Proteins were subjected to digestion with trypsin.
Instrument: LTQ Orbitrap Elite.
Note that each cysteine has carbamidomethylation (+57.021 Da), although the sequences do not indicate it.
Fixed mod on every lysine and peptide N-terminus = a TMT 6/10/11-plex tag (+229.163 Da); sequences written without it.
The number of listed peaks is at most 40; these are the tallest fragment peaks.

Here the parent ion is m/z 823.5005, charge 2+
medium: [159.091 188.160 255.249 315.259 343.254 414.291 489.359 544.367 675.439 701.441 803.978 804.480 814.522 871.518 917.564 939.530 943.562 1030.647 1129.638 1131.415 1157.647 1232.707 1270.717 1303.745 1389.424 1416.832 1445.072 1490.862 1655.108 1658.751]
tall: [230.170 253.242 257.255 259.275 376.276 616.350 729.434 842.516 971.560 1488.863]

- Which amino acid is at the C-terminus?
  Lysine, i.e. K.

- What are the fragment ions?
  imm(W) = 159.091 | cleaved tag = 230.170 | a1 = 315.259 | b1 = 343.254 | y1 = 376.276 | b2 = 414.291 | y2 = 489.359 | b4 = 616.350 | y3 = 675.439 | a5 = 701.441 | b5 = 729.434 | y4 = 804.480 | a6 = 814.522 | b6 = 842.516 | y5 = 917.564 | a7 = 943.562 | b7 = 971.560 | y6 = 1030.647 | a8 = 1129.638 | b8 = 1157.647 | y8 = 1232.707 | b9 = 1270.717 | y9 = 1303.745

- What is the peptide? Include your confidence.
  LASDLLEWIK, secure, 99%

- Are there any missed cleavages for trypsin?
  Zero.